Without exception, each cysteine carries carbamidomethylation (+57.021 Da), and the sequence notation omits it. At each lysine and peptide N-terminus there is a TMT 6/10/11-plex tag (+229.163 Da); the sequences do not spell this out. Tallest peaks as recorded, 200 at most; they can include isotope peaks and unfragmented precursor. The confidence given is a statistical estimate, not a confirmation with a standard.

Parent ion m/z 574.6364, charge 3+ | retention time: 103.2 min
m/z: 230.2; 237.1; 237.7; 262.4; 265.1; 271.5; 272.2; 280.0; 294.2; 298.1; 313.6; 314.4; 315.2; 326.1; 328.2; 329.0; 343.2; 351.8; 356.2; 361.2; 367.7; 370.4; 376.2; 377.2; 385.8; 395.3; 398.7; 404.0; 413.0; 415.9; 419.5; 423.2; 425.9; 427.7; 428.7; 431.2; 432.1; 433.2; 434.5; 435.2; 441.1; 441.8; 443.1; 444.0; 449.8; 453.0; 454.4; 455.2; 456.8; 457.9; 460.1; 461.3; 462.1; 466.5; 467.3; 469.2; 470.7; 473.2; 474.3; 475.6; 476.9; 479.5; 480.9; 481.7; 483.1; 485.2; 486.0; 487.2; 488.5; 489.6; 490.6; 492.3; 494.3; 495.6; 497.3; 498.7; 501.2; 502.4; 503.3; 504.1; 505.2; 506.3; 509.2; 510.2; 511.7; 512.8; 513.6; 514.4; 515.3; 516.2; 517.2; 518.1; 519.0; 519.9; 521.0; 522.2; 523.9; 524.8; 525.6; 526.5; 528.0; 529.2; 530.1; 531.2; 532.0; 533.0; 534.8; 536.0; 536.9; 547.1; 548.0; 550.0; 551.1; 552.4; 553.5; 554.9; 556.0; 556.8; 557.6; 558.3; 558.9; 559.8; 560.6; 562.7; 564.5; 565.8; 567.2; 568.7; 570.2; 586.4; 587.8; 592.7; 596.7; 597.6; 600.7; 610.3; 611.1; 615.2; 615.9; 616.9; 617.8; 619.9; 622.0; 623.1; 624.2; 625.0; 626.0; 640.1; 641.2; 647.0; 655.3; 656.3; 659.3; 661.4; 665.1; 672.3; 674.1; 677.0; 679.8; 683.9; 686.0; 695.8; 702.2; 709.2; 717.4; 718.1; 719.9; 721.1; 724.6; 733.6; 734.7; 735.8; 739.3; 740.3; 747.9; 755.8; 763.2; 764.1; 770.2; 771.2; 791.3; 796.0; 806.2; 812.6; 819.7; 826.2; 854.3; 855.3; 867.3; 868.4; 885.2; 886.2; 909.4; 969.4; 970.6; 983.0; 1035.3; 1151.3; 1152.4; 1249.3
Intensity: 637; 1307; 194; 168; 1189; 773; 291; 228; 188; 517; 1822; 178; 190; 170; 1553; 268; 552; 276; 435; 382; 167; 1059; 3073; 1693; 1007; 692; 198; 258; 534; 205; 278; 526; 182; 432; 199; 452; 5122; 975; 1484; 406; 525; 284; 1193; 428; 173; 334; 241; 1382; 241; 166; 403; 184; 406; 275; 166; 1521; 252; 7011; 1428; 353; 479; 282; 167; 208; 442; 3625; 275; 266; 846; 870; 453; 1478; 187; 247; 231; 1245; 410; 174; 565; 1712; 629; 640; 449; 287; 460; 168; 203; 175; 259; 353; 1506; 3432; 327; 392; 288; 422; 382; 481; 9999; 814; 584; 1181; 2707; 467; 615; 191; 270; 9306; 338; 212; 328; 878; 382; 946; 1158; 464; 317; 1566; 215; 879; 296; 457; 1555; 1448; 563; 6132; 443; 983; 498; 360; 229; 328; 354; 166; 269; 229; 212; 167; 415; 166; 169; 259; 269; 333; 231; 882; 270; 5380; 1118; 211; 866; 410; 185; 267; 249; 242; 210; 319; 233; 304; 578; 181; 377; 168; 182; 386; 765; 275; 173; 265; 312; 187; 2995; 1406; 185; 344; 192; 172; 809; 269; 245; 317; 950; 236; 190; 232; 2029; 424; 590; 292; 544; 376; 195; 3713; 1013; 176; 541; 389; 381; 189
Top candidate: MAPPIDDLS[Phospho]PK (near certain, 99%)
Elemental formula: C68[13C]8H127N14[15N]2O24PS; Error: -0.2 ppm; Intensity explained: 37%; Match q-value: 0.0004; Protein match: PHD finger protein 3 (Phf3, B2RQG2); Position in protein: 1104-1114; Organism: Mus musculus; Observed mass: 1720.887 Da; Order not fixed by the main ion series: none
Ion assignments:
mz,ion
237.1,y2²⁺
265.1,b3²⁺
313.6,b4²⁺
328.2,y4-H3PO4²⁺
361.2,b1
370.4,b5²⁺
376.2,y1
385.8,y5-H3PO4²⁺
432.1,b2
433.2,b2 isotope
434.5,y5²⁺
443.1,y6-H3PO4²⁺
455.2,y2-H2O
473.2,y2
474.3,y2 isotope
485.2,b7²⁺
492.3,y6²⁺
501.2,a3
529.2,b3
568.7,precursor-H2O³⁺
625.0,b10-H3PO4²⁺ or b9²⁺
640.1,y3
641.2,y3 isotope
655.3,y4-H3PO4
656.3,y4-H3PO4 isotope
739.3,b5
740.3,b5 isotope
854.3,b6
855.3,b6 isotope
969.4,b7
970.6,b7 isotope

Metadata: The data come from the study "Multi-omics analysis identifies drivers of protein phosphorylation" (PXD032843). Organism of origin: Mus musculus. The sample: strain: Collaborative Cross strains (mixed in multiplex); material: liver; treatment: fasted 6 hours; extract: Fe-NTA phosphopeptide enrichment; multiplexed samples: male and female mice of 58 Collaborative Cross strains plus pooled reference. Digested with trypsin. Fragmentation was done with CID. MS2 resolution: low (0.5 m/z tolerance).